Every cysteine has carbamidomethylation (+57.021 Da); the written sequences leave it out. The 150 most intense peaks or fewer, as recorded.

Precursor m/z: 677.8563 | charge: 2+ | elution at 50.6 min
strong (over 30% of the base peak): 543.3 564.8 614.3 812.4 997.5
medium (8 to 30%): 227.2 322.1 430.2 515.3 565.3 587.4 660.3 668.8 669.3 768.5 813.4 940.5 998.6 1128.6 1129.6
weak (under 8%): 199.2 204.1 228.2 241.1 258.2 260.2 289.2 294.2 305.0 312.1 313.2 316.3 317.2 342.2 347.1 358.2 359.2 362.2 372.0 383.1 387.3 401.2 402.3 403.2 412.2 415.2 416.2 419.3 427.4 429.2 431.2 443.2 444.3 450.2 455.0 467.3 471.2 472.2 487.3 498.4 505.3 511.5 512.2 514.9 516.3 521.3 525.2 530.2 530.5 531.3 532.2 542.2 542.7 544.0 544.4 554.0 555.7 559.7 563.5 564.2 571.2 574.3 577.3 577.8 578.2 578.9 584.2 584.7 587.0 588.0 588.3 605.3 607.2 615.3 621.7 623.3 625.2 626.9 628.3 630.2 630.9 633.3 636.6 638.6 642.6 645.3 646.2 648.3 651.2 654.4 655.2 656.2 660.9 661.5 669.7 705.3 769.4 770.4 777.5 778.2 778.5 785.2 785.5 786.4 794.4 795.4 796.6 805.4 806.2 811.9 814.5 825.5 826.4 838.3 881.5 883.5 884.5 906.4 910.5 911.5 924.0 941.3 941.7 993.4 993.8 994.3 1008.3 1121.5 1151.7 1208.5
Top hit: LIMGGAPQGPAGTGK
Match probability: 99%
Modified residues: none
Calculated mass: 1353.7075 Da
Backbone bonds with an ion: 9 of 14
Source protein: Uncharacterized protein (AB1Y20_001598, A0AB34K876)
Observed mass: 1353.698 Da
Peak identities:
199.2	a2+
227.2	b2+
358.2	b3+
362.2	y4+
387.3	a4+
515.3	a6+
525.2	b6-H2O+
543.3	b6+
564.8	y13++
587.4	y7+
668.8	precursor-H2O++
768.5	b8+
769.4	b8+ isotope
794.4	y9-H2O+
812.4	y9+
813.4	y9+ isotope
825.5	b9+
826.4	b9+ isotope
883.5	y10+
884.5	y10+ isotope
940.5	y11+
997.5	y12+
998.6	y12+ isotope
1128.6	y13+
1129.6	y13+ isotope
1151.7	b13+

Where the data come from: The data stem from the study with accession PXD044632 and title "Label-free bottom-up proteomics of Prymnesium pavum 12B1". Material from Prymnesium parvum was analysed. Sample details: strain: 12B1; material: lyophilized cell pellet; extract: tryptic peptides (urea/SDS lysate). Enzymatic digestion was performed using trypsin. Measured on Orbitrap Fusion (CID). Fragment m/z values are accurate only to about 0.5.